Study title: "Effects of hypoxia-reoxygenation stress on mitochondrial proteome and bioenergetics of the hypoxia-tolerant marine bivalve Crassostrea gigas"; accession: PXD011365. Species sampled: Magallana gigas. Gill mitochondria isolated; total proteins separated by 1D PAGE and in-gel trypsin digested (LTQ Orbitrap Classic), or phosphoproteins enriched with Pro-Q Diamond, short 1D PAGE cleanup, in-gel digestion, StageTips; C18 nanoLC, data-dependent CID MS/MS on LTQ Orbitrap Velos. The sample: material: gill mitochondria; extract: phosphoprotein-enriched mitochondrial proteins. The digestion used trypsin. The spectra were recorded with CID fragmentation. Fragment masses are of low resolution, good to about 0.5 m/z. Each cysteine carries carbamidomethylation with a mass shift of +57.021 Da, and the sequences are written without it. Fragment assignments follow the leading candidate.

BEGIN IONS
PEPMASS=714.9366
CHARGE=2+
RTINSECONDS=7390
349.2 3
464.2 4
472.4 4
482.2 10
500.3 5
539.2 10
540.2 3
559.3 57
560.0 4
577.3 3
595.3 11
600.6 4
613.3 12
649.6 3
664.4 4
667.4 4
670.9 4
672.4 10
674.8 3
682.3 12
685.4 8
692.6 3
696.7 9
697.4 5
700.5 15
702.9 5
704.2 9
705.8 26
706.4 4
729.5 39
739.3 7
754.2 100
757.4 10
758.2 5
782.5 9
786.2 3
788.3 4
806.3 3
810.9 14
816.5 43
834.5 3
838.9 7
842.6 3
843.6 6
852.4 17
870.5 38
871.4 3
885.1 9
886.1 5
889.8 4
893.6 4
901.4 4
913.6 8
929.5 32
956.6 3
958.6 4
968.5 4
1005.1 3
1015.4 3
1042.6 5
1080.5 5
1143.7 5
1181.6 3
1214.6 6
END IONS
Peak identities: {"349.2": "y(3)", "559.3": "y(5)", "672.4": "y(6)", "729.5": "y(7)", "816.5": "y(8)", "929.5": "y(9)", "1042.6": "y(10)", "1143.7": "y(11)", "1214.6": "y(12)", "664.4": "y(13)++", "500.3": "b(5)", "613.3": "b(6)", "700.5": "b(7)", "757.4": "b(8)", "870.5": "b(9)", "1181.6": "b(12)", "482.2": "b(5)-H2O", "595.3": "b(6)-H2O", "682.3": "b(7)-H2O", "739.3": "b(8)-H2O", "852.4": "b(9)-H2O", "472.4": "a(5)", "705.8": "prec-H2O++", "758.2": "b(8) M+1", "871.4": "b(9) M+1"}
ID: TLATLISGIPLTTK
Confidence: high
Elemental formula: C65H117N15O20 | Theoretical neutral mass: 1427.8599 Da | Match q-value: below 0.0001 | Source protein: Ribose-phosphate pyrophosphokinase 3, mitochondrial (CGI_10023797, K1Q645) | Location: 115-128 | Neutral mass: 1427.859 Da | Order taken from the database: P10-L11, T13-K14